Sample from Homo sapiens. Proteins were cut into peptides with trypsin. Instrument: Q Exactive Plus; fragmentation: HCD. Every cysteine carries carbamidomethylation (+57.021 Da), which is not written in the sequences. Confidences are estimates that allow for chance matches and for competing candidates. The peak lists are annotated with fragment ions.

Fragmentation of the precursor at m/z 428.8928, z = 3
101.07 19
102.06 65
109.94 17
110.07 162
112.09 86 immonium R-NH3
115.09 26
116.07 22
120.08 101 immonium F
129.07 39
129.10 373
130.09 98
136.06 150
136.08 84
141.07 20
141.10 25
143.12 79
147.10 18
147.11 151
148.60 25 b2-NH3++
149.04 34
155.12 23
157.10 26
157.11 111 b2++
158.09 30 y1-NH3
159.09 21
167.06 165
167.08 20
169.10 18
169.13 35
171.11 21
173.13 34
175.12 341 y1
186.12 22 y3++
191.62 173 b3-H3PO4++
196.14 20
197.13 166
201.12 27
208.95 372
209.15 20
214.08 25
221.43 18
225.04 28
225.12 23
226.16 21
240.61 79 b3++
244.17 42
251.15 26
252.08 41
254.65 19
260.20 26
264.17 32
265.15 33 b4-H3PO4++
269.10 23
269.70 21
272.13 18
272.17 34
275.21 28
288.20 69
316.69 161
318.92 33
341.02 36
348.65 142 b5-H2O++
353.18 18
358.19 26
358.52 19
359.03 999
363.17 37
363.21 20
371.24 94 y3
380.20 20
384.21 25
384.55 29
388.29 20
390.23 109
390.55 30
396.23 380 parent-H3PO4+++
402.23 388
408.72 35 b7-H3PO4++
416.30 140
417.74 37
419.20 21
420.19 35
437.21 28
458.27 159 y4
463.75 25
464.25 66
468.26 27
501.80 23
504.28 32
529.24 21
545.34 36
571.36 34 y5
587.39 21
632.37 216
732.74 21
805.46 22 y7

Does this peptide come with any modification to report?
Yes. Mods: phosphorylation on S3.

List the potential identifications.
  RRS(+79.97)FSISPVR 0.99